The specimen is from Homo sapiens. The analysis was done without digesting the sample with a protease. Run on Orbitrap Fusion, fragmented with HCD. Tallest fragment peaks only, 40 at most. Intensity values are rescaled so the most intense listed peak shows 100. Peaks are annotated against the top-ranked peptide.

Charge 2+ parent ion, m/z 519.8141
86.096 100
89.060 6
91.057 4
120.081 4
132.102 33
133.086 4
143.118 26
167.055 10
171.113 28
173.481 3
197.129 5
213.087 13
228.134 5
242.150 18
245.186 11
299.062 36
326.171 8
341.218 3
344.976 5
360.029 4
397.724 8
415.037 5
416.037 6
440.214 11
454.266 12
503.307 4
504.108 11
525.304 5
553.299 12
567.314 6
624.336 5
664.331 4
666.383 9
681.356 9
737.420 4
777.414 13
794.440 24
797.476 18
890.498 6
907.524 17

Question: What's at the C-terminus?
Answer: Leucine or isoleucine, written L/I.

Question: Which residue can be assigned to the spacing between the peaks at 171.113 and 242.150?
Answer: Measured gap 71.037 versus residue mass 71.037: a match to alanine (A).

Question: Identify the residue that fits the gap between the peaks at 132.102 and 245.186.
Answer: The gap is 113.084, which matches leucine or isoleucine (L/I), residue mass 113.084.

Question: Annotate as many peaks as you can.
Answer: L/I immonium (86.096) | y_1 (132.102) | b_2 (171.113) | a_2 (143.118) | b_8 (794.440) | y_7 (797.476) | b_3 (242.150) | b_9 (907.524) | b_8-NH3 (777.414) | internal-PD (213.087) | internal-PDLNL (553.299) | internal-PDLN (440.214) | y_2 (245.186) | b_7 (681.356) | internal-PDLNLL (666.383) | internal-PDL (326.171) | b_9-NH3 (890.498) | b_6 (567.314) | internal-LN (228.134) | b_7-NH3 (664.331) | internal-LNL (341.218)

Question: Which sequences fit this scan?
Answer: GLAPDLNLLL
Conf.: very strong

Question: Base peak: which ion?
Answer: It is L/I immonium at m/z 86.096: the immonium ion of leucine or isoleucine.

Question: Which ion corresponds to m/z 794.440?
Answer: The peak at m/z 794.440 belongs to b_8, i.e. the first 8 residues (GLAPDLNL), charge 1+.

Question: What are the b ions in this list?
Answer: b2, b3, b6, b7, b8 and b9.